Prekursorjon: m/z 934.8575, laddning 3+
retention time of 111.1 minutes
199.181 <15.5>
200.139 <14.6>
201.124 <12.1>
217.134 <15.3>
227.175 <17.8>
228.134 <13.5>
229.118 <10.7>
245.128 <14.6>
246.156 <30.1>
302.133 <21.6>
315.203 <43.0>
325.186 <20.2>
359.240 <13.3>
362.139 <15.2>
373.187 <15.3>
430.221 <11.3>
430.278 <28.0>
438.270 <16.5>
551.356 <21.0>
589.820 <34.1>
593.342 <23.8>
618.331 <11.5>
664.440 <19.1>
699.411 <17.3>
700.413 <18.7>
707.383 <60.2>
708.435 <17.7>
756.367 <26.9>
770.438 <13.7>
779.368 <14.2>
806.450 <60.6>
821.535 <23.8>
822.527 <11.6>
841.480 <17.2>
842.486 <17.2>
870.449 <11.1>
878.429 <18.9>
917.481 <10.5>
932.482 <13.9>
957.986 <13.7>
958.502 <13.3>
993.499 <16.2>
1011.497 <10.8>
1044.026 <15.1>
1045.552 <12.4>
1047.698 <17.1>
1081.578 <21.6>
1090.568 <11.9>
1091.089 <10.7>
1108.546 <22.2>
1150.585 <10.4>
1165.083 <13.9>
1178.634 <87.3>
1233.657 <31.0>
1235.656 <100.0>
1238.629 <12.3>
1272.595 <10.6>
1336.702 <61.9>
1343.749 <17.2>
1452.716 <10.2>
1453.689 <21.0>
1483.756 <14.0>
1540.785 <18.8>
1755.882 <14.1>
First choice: AAKPLNILILGGTGFTGPFQVNYALAR
How sure: 99%
Modified residues: none
Chemical formula: C131H208N34O34
Calculated mass: 2801.5592 Da
Intensity explained: 58%
Bond coverage: 13 of 26
Source protein: Thioester reductase (TE) domain-containing protein (MXAN_5389, Q1D1D7)
Protein positions: 34-60
Order taken from the database: A1-I7, G11-T13, G14-F15, F19-Q20, A26-R27
Annotation: {"int. IL-CO": 199.181, "int. AK": 200.139, "int. PF-CO": 217.134, "int. IL": 227.175, "int. LN": 228.134, "int. PF": 245.128, "y2": 246.156, "int. PLN": 325.186, "y3": 359.240, "int. PFQ": 373.187, "y4": 430.278, "int. PLNI": 438.270, "int. PLNIL": 551.356, "y10++": 589.820, "y5": 593.342, "y11++": 618.331, "int. PLNILI": 664.440, "y6": 707.383, "b7": 708.435, "y7": 806.450, "y8-NH3": 917.481, "b10": 1047.698, "y9": 1081.578, "y10": 1178.634, "y11": 1235.656, "y12": 1336.702, "y14": 1540.785, "y17": 1755.882}

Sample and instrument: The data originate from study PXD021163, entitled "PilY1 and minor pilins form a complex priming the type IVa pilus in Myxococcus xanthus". Sample source (organism): Myxococcus xanthus DK 1622. Conditions of this sample: strain: DK1622 derivative. The digestion used trypsin. Measurements were performed with Q Exactive as the instrument.